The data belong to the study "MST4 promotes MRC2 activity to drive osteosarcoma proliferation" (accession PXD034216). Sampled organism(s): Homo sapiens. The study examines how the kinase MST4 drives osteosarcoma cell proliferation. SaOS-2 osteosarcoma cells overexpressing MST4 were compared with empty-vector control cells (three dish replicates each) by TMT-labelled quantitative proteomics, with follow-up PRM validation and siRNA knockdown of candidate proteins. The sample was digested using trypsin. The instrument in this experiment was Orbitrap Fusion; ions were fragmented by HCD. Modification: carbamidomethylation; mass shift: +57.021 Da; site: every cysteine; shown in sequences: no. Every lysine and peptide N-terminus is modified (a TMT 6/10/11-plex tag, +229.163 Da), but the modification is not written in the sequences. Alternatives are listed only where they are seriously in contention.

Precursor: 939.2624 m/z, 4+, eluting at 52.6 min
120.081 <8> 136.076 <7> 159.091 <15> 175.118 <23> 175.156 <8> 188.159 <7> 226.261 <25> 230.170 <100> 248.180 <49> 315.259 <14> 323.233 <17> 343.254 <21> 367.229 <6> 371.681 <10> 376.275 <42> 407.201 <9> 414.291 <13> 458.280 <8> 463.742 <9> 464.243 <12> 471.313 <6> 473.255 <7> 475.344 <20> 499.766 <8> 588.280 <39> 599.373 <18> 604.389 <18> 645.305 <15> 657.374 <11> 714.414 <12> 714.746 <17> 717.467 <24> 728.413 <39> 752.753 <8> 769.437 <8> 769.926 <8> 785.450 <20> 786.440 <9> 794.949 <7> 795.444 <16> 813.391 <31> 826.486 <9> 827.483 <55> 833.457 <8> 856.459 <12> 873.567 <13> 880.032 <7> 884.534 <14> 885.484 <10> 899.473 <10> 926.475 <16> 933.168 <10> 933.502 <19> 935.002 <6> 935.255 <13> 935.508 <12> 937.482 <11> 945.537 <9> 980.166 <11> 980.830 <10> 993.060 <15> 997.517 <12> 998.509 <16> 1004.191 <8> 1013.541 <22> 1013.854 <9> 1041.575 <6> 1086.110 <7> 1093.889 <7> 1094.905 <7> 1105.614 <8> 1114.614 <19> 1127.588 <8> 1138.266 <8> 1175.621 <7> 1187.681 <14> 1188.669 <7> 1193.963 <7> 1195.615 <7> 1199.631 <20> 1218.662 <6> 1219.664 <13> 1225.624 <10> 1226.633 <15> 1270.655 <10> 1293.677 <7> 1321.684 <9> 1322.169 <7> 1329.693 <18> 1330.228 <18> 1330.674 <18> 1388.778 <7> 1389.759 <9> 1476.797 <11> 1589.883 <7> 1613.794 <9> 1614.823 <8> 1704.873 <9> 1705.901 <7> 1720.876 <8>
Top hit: LAGQWVEQEVEDRPEVKDENAGVLEVK [0.99]
Theoretical neutral mass: 3753.0194 Da
Share of listed intensity explained: 38%
Species: Homo sapiens
Peak annotations: 159.091 is immonium W | 230.170 is intact tag | 315.259 is a1 | 343.254 is b1 | 376.275 is y1 | 414.291 is b2 | 471.313 is b3 | 475.344 is y2 | 599.373 is b4 | 604.389 is y3 | 714.414 is y15+++ | 714.746 is y15+++ M+1 | 717.467 is y4 | 752.753 is y16+++ | 785.450 is b5 | 856.459 is b18+++ | 873.567 is y6 | 880.032 is y12++ | 884.534 is b6 | 899.473 is b19+++ | 935.002 is prec-NH3++++ | 935.255 is prec-NH3++++ M+1 | 935.508 is prec-NH3++++ M+2 | 937.482 is b20+++ | 980.166 is b22+++ | 993.060 is y14++ | 998.509 is b15++ | 1093.889 is b25+++ | 1187.681 is y9 | 1270.655 is b9 | 1476.797 is y22-NH3++ | 1613.794 is b12